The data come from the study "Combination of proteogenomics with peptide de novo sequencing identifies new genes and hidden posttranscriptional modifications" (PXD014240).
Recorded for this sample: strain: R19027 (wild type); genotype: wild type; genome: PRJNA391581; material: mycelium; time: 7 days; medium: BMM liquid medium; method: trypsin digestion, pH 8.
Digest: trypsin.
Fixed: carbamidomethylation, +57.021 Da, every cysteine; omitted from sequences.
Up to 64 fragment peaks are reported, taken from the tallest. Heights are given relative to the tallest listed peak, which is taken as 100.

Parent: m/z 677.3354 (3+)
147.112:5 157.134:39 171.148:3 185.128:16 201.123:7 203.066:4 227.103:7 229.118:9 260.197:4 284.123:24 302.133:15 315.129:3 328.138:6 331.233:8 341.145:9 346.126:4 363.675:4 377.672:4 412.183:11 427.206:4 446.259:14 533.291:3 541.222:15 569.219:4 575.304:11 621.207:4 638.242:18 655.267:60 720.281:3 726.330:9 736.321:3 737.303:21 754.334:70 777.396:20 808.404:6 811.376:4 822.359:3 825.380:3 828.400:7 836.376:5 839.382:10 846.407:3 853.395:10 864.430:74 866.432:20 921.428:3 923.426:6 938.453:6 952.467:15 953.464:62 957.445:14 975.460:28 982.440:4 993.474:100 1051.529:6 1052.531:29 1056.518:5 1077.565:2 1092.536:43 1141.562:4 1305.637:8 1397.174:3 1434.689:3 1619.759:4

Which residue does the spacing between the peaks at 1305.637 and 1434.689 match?
The gap equals 129.052 and corresponds to glutamate (E), which has a residue mass of 129.043.

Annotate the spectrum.
993.474 -> y9+ | 864.430 -> y8+ | 655.267 -> int. PENAEN | 1092.536 -> y10+ | 157.134 -> a2+ | 975.460 -> y9-H2O+ | 777.396 -> y7+ | 185.128 -> b2+ | 541.222 -> int. PENAE | 446.259 -> y4+ | 412.183 -> int. PENA | 575.304 -> y5+ | 839.382 -> b8+ | 341.145 -> int. PEN | 229.118 -> int. VE | 1305.637 -> y12+ | 331.233 -> y3+ | 227.103 -> int. PE | 201.123 -> int. VE-CO | 923.426 -> y17++ | 938.453 -> b9+ | 147.112 -> y1+ | 260.197 -> y2+ | 1619.759 -> y15+ | 1434.689 -> y13+ | 315.129 -> int. ENA | 822.359 -> b8-NH3+ | 921.428 -> b9-NH3+ | 846.407 -> y8-H2O+

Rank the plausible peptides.
AIPENAENVVESTTEDALK
Reliability: 99%

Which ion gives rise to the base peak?
The signal at m/z 993.474 is annotated y9+: the last 9 residues (ESTTEDALK), charge 1+.

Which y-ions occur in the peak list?
y1, y2, y3, y4, y5, y7, y8, y9, y10, y12, y13, y15 and y17.

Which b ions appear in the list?
b2, b8 and b9.